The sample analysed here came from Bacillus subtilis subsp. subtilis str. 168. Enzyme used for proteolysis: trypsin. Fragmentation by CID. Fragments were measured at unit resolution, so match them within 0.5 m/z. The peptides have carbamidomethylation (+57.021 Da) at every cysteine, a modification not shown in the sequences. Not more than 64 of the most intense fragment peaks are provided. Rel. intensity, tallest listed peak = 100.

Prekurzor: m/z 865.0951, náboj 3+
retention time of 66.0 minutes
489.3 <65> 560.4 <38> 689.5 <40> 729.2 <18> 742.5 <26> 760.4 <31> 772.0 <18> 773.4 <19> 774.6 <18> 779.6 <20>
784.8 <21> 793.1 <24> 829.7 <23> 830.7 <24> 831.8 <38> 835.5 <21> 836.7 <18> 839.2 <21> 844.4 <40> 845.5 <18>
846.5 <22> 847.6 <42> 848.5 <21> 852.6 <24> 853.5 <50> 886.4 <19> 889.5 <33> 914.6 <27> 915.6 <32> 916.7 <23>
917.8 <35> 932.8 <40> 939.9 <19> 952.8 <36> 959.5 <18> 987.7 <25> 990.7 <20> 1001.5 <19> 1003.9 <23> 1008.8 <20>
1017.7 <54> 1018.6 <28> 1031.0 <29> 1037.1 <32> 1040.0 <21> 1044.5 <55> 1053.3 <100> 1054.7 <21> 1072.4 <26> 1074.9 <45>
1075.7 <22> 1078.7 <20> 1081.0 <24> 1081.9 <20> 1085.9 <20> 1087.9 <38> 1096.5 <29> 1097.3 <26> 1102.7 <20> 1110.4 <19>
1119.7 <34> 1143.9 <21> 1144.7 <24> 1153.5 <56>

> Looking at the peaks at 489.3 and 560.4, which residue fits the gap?
The step is 71.1; alanine (A) has residue mass 71.0 and matches it.

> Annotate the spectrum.
y4 (489.3), y5 +A (560.4), y6 +E (689.5), y7 +A (760.4), y8 +E (889.5), y10 +TE (1119.7), b9 (959.5), b17(2+) (917.8), b19(2+) +AE (1017.7), b20(2+) +A (1053.3), b21(2+) +S (1096.5), b22(2+) +L (1153.5), y9-17 (1001.5)

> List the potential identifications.
* AEKETDITALMTAVTEEAEASLNR, 99%

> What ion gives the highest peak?
mz=1053.3; ion=b20(2+); description=the first 20 residues (AEKETDITALMTAVTEEAEA), charge 2+

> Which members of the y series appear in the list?
y4, y5, y6, y7, y8 and y10.

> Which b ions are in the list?
b9, b17, b19, b20, b21 and b22.

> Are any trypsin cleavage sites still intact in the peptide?
1 found, after K3.